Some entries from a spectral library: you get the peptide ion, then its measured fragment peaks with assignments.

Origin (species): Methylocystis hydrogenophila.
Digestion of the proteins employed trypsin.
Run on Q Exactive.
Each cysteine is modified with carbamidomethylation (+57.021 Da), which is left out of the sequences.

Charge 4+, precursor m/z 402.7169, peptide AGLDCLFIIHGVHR
116.017 / 10
120.081 / 100 = Imm-F
129.066 / 3 = b2
129.103 / 4
130.065 / 3
133.043 / 14 = Imm-C(cam)
133.061 / 7
143.118 / 22 = int(GL-CO)
159.077 / 3
166.062 / 8
171.114 / 7 = int(GL)
175.119 / 31 = y1
179.050 / 3
195.089 / 4 = int(HG)
199.181 / 8
204.081 / 3
217.138 / 3
218.151 / 3
223.155 / 3 = int(IH-CO)
229.119 / 6 = int(LD)
233.165 / 48 = int(LF-CO)
233.186 / 3
234.124 / 4
242.150 / 13 = b3
246.127 / 7 = int(CL-CO)
251.150 / 11 = int(IH)
261.160 / 27 = int(LF)
270.124 / 4
274.121 / 3 = int(CL)
276.065 / 12 = int(DC)
286.141 / 7 = int(GLD)
294.159 / 3
298.142 / 3
303.167 / 97 = y5²⁺
311.172 / 6
312.179 / 9 = y2
339.167 / 4 = b4-H2O
342.191 / 6
343.233 / 13
349.220 / 3
357.177 / 21 = b4
359.708 / 41 = y6²⁺
364.236 / 7 = int(IIH)
366.245 / 3
374.204 / 16
384.255 / 55
389.152 / 9 = int(LDC)
409.173 / 3
411.248 / 9 = y3
416.251 / 26 = y7²⁺
451.245 / 6 = y4-NH3
468.268 / 78 = y4
468.331 / 3
489.214 / 4 = a5
489.785 / 52 = y8²⁺
517.208 / 20 = b5
546.329 / 6 = y9²⁺
588.302 / 3 = y5-NH3
605.327 / 76 = y5
630.294 / 3 = b6
683.859 / 6 = y11²⁺
718.410 / 46 = y6
831.489 / 12 = y7
978.565 / 7 = y8
How sure: near certain, 99%

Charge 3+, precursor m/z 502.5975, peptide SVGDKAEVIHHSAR
110.072 / 33 = Imm-H
114.092 / 5
129.066 / 7
129.102 / 47
130.086 / 6
136.076 / 5
143.118 / 16
147.113 / 11
159.113 / 100 = a2
169.097 / 4 = b2-H2O
171.113 / 6
173.092 / 6
175.119 / 18 = y1
183.076 / 4
186.087 / 16
187.108 / 21 = b2
218.150 / 6
225.098 / 4 = int(HS)
228.134 / 7
235.627 / 11 = y4²⁺
244.129 / 4 = b3
271.176 / 17
283.140 / 5
299.061 / 12
304.159 / 34 = y5²⁺
328.198 / 4
331.108 / 4
333.188 / 16 = y3
360.699 / 5 = y6²⁺
372.188 / 4 = int(GDKA)
383.216 / 4
415.036 / 5
419.189 / 6
440.261 / 4
440.565 / 20 = y12³⁺
444.197 / 6
461.184 / 6
470.248 / 32 = y4
473.589 / 12 = y13³⁺
474.753 / 4 = y8²⁺
493.222 / 6
510.273 / 16 = y9²⁺
515.286 / 6
574.322 / 13 = y10²⁺
591.234 / 5
600.299 / 6
607.306 / 21 = y5
619.254 / 5
648.258 / 16
660.345 / 50 = y12²⁺
675.342 / 6
676.334 / 4
687.333 / 5 = b7
705.279 / 67
720.387 / 9 = y6
777.337 / 18
786.394 / 6 = b8
818.362 / 4
819.460 / 6 = y7
875.389 / 4
888.369 / 5
899.484 / 7 = b9
948.511 / 8 = y8
1019.535 / 7 = y9
How sure: near certain, 99%

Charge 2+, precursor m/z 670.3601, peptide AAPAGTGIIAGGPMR
115.087 / 11 = a2
141.102 / 26 = int(AP-CO)
143.081 / 6 = b2
169.097 / 30 = int(AP)
175.119 / 5 = y1
226.119 / 17 = int(PAG)
240.134 / 16 = b3
243.146 / 2
282.144 / 1
283.141 / 2 = int(AGGP)
283.176 / 3 = a4
285.155 / 2
297.154 / 4 = int(APAG)
299.171 / 2 = int(IAGG)
301.187 / 2
309.155 / 9
311.171 / 4 = b4
327.166 / 14 = int(PAGT)
329.181 / 2 = int(GTGI)
340.198 / 2 = a5
366.178 / 7
368.193 / 5 = b5
384.188 / 7 = int(PAGTG)
386.185 / 2 = y3-NH3
398.200 / 1
403.212 / 2 = y3
451.227 / 2 = b6-H2O
460.233 / 6 = y4
469.284 / 10
479.260 / 4
492.758 / 2
497.272 / 16 = int(PAGTGI)
506.274 / 2 = y11-H2O²⁺
508.251 / 2 = b7-H2O
517.255 / 27 = y5
526.262 / 2 = b7
555.791 / 1
568.304 / 4
581.313 / 5
582.363 / 2
588.292 / 38 = y6
590.319 / 35 = y13-H2O²⁺
592.345 / 4
599.324 / 100 = y13²⁺
610.355 / 5
621.337 / 3 = b8-H2O
625.838 / 3 = y14-H2O²⁺
634.841 / 5 = y14²⁺
639.349 / 2 = b8
663.380 / 3
681.391 / 3
701.376 / 56 = y7
814.460 / 14 = y8
871.481 / 43 = y9
972.529 / 23 = y10
984.516 / 4
1011.549 / 4 = y11-H2O
1012.535 / 2
1029.551 / 57 = y11
1082.569 / 3 = y12-H2O
1083.586 / 2
1100.589 / 29 = y12
1110.566 / 2
1197.641 / 10 = y13
How sure: near certain, 99%

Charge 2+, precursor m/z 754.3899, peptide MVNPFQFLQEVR
104.053 / 18 = Imm-M
110.072 / 3
120.081 / 14 = Imm-F
129.102 / 6
136.076 / 4
158.100 / 15
159.092 / 3
175.119 / 13 = y1
184.108 / 3 = int(NP-CO)
201.123 / 2
203.121 / 75 = a2
212.103 / 6 = int(NP)
214.119 / 8 = int(VN)
217.134 / 14 = int(PF-CO)
231.116 / 38 = b2
231.140 / 1
245.129 / 10 = int(PF)
247.112 / 11
255.112 / 1
274.187 / 14 = y2
276.134 / 4 = int(FQ)
283.106 / 1
300.138 / 2
325.120 / 3
339.165 / 3
341.160 / 4
342.146 / 4
345.159 / 21 = b3
359.171 / 7 = int(NPF)
373.187 / 12 = int(PFQ)
376.197 / 2
403.230 / 9 = y3
442.215 / 2 = b4
451.247 / 3 = y7-H2O²⁺
470.204 / 4
487.230 / 4 = int(NPFQ)
514.262 / 3 = y4-NH3
531.290 / 18 = y4
573.800 / 6 = y9-NH3²⁺
582.315 / 35 = y9²⁺
597.268 / 1
617.270 / 1
622.307 / 8
624.814 / 1
630.330 / 4 = y10-H2O²⁺
633.337 / 1 = int(PFQFL)
639.336 / 10 = y10²⁺
644.372 / 21 = y5
745.389 / 1 = precursor-H2O²⁺
791.441 / 48 = y6
848.408 / 1
890.443 / 2
901.485 / 1 = y7-H2O
902.473 / 9 = y7-NH3
919.499 / 43 = y7
927.513 / 2
1027.091 / 1
1066.568 / 20 = y8
1146.589 / 4 = y9-NH3
1163.621 / 100 = y9
1260.648 / 2 = y10-NH3
1277.665 / 32 = y10
1288.628 / 4
1387.703 / 13
How sure: near certain, 99%

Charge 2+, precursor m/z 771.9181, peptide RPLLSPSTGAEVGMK
110.072 / 4
120.081 / 10
129.102 / 70 = y1-H2O
130.086 / 50 = y1-NH3
147.113 / 100 = y1
157.108 / 19
173.129 / 8 = int(LS-CO)
201.125 / 8 = int(LS)
242.188 / 5
260.197 / 46
278.153 / 33 = y2
300.157 / 5 = int(AEV)
328.191 / 7
335.175 / 74 = y3
375.228 / 8
399.224 / 22
413.242 / 5
434.244 / 46 = y4
435.200 / 9
446.261 / 11 = b9-H2O²⁺
455.263 / 8 = b9²⁺
480.332 / 13 = b4
484.318 / 4
490.254 / 4
490.783 / 13 = b10²⁺
512.309 / 4
555.302 / 30 = b11²⁺
563.286 / 5 = y5
567.367 / 10 = b5
604.840 / 10 = b12²⁺
633.350 / 14 = b13²⁺
697.318 / 8
742.406 / 13
762.915 / 40 = precursor-H2O²⁺
763.419 / 58 = precursor-NH3²⁺
795.374 / 14
796.383 / 27
852.497 / 8 = b8
909.525 / 9 = b9
924.429 / 10
925.417 / 16
976.489 / 10 = y10
980.549 / 19 = b10
981.575 / 9
1011.486 / 11
1053.488 / 6
1063.506 / 8 = y11
1081.613 / 8
1109.592 / 74 = b11
1111.616 / 10
1158.547 / 12
1168.533 / 10
1180.687 / 12
1208.666 / 39 = b12
1260.561 / 15
1265.690 / 46 = b13
1266.725 / 19
1282.536 / 15
1283.538 / 94
1368.741 / 9 = y14-H2O
1386.739 / 12 = y14
1387.762 / 11
1396.715 / 33 = b14
1398.747 / 9
How sure: near certain, 99%